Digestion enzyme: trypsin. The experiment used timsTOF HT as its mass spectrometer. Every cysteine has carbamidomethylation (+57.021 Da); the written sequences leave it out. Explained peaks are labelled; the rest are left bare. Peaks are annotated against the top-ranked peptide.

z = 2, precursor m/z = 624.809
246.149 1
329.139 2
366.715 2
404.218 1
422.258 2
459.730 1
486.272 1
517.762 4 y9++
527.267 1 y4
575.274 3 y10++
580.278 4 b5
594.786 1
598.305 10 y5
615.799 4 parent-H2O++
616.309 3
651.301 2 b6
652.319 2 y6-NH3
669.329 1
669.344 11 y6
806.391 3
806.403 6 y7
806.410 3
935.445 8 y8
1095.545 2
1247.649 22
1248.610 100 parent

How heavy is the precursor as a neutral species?
1247.603 Da, the result of (m/z minus 1.00728) times 2.

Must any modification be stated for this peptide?
None to report.

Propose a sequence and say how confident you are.
VDVEHAASQHR
Probability correct: 0.99

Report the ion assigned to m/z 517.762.
For m/z 517.762, the assignment is y9++: the last 9 residues (VEHAASQHR), charge 2+.

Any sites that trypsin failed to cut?
No, none.

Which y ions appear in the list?
y4, y5, y6, y7, y8, y9 and y10.